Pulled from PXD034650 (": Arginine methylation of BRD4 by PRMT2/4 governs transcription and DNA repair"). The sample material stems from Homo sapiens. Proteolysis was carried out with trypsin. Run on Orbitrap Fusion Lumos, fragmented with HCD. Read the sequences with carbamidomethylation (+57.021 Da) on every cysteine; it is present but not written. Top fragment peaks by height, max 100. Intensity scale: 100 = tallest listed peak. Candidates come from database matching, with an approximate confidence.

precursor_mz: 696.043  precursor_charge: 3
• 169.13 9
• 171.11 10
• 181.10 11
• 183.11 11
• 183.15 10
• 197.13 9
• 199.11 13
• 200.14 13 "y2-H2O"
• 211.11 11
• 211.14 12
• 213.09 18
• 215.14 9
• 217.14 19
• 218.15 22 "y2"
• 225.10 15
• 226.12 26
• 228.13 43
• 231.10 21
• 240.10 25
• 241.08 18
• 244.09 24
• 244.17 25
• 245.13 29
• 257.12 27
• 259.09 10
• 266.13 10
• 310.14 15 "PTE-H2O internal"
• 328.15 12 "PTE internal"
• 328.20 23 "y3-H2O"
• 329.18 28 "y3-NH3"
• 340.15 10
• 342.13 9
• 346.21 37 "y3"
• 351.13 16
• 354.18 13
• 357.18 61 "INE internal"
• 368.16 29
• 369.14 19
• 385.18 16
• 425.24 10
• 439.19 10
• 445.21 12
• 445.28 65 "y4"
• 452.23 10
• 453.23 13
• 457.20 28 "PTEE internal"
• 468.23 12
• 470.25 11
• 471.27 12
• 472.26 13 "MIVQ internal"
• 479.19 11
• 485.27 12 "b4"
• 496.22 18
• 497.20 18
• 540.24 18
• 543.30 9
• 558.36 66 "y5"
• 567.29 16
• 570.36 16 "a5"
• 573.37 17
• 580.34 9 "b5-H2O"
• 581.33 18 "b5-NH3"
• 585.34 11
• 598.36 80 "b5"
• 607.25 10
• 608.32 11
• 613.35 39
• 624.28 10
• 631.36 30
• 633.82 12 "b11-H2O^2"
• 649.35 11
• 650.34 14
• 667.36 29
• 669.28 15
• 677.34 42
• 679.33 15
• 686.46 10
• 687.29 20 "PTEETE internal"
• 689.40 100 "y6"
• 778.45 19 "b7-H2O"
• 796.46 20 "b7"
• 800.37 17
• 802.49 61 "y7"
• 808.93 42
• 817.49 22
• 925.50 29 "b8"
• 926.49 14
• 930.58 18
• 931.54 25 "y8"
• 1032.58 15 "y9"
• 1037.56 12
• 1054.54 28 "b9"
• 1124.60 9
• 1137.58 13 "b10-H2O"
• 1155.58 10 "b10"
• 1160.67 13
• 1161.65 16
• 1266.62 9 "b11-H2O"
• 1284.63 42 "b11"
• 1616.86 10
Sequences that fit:
  KINELPTEETEIMIVQAK (99%)
Calculated mass: 2085.1028 Da; Intensity explained: 45%; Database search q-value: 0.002; From protein: Bromodomain-containing protein 4 (BRD4, O60885); Termini: one end was not made by the enzyme